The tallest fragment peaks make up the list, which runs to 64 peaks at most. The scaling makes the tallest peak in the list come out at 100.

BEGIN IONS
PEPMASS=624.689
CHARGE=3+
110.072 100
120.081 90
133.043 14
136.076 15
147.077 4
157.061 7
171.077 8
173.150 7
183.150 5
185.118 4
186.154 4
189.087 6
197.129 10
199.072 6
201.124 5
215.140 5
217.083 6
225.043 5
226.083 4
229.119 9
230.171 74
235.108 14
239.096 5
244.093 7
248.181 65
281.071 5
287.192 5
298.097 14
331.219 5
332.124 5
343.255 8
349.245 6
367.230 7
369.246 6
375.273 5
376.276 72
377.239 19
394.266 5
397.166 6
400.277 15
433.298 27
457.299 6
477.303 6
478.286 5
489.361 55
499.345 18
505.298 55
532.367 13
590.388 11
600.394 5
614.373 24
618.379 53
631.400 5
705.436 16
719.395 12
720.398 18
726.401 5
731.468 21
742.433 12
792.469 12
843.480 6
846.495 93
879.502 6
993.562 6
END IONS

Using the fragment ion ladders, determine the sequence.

The 3+ precursor ion, m/z 624.689, has neutral mass 1871.045 Da.

y ions, from the C-terminus, starting at water plus a proton (19.018):
y1 376.276: +357.258 = K(+229.16)
y2 489.361: +113.085 = L/I
y4 705.436: +216.075 = possibly D + T, or E + S
y5 792.469: +87.033 = S
y6 879.502: +87.033 = S
The whole peptide (MH+) lies 992.55 above the last y ion, matching a stretch of undetermined residues

b series (read from the N-terminus; start 1.007, a proton):
b1 377.239: +376.232 = F with the terminal +229.16
b2 505.298: +128.059 = Q
b3 618.379: +113.081 = L/I
b4 731.468: +113.089 = L/I
b5 846.495: +115.027 = a gap consistent with D
b6 993.562: +147.067 = F

These steps get as far as (tmt)-FQLL[115.027 Da]FSS[216.075 Da]LK(tmt), leaving the gaps open. Read L as L or I.

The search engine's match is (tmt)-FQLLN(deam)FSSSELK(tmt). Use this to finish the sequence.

115.027 Da is N(deam), whose residues add up to 115.027.
216.075 Da is SE, whose residues add up to 216.075.
Peptide mass: 1871.045 Da (calculated).

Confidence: 0.99
Annotated peaks: b5+ = 846.495, imm. F = 120.081, cleaved tag = 230.171, y1+ = 376.276, b2+ = 505.298, y2+ = 489.361, b3+ = 618.379, b4+ = 731.468, b1+ = 377.239, y4+ = 705.436, int FS = 235.108, y5+ = 792.469, a3+ = 590.388, int LN(deam) = 229.119, b6+ = 993.562, y6+ = 879.502, int SE = 217.083, a1+ = 349.245, int SE-H2O = 199.072, int SE-CO = 189.087, a2+ = 477.303, int LN(deam)-CO = 201.124, y3-H2O+ = 600.394